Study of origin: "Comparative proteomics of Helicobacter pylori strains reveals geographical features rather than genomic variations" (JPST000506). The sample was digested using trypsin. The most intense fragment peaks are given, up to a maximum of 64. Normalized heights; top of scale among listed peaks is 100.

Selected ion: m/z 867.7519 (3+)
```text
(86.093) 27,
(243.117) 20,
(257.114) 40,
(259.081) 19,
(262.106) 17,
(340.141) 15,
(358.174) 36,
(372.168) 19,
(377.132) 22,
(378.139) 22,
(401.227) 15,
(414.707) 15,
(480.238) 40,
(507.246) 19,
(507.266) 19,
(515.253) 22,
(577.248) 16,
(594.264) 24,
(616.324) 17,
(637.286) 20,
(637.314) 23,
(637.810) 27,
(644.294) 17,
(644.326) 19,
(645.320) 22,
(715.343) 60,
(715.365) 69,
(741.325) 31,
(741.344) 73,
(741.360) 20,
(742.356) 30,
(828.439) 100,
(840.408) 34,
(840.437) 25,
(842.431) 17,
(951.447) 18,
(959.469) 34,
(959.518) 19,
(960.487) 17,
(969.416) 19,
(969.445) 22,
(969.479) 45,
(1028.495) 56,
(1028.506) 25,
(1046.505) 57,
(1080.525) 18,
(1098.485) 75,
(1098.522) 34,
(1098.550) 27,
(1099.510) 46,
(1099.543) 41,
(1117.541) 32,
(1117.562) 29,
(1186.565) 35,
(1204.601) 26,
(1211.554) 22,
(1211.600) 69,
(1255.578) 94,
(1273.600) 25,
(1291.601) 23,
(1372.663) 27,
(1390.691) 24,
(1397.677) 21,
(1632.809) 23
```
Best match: (cam)-AQLHHAIMSASSVIEEVFNDFAK (35%); alternatively AQLH(cam)HAIMSASSVIEEVFNDFAK (30%); alternatively something unlisted (35%)
Too few site-determining ions to place the modification firmly.
What each peak is (top candidate): 480.238 = y4, 507.266 = b4, 515.253 = b9-NH3^2+, 637.314 = b12-H2O^2+, 637.810 = b12-NH3^2+, 644.326 = b5, 715.365 = b6, 741.360 = y6, 828.439 = b7, 840.437 = y7, 951.447 = y8-H2O, 969.479 = y8, 1028.506 = b9-H2O, 1046.505 = b9, 1098.522 = y9, 1099.543 = b10-H2O, 1117.562 = b10, 1186.565 = b11-H2O, 1204.601 = b11, 1211.600 = y10, 1273.600 = b12-H2O, 1291.601 = b12, 1372.663 = b13-H2O, 1390.691 = b13, 1397.677 = y12, 1632.809 = b15